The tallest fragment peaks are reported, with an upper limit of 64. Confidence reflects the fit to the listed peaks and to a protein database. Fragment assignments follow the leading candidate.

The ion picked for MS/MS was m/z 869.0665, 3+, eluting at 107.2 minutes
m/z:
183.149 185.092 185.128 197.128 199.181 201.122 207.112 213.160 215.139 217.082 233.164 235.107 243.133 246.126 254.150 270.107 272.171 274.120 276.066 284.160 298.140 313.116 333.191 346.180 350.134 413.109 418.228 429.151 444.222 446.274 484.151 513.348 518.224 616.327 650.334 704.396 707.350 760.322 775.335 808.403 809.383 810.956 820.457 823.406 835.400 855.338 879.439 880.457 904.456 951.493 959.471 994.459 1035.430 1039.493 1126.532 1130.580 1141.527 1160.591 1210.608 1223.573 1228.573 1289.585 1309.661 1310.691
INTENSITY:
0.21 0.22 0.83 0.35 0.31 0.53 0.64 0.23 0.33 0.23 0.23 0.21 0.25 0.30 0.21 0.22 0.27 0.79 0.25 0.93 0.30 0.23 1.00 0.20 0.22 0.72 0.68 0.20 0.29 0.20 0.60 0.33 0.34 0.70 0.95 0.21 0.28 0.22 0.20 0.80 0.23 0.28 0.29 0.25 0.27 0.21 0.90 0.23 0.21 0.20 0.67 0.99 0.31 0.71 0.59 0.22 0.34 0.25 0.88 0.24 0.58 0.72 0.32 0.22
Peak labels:
  333.19 y2
  350.13 int(SFD)
  429.15 int(PC[Carbamidomethyl]GN)
  444.22 b4
  446.27 y3
  707.35 y5
  808.40 y6
  855.34 b8-NH3
  879.44 y7
  994.46 y8
  1035.43 b9
  1141.53 y9
  1228.57 y10
Potential peptides: {"VAWSPC[Carbamidomethyl]GNYLASASFDATTC[Carbamidomethyl]IWK": "very likely"}
Mods: carbamidomethylation on C6 and carbamidomethylation on C20 | Elemental formula: C117H169N29O35S2 | Monoisotopic mass: 2604.1777 Da | Matched intensity: 24% | Backbone bonds with an ion: 10 of 22 | Measured neutral mass: 2604.178 Da

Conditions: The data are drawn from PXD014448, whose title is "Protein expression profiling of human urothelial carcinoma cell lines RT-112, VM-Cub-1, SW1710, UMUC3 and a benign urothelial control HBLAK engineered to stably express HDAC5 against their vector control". The analysed material came from Homo sapiens. Sample conditions: strain: UM-UC-3; material: cultured cells; genotype: empty vector control; health: urothelial carcinoma; medium: DMEM GlutaMAX with 10% fetal calf serum. Cleaved with trypsin. Instrument and fragmentation method: Q Exactive, HCD.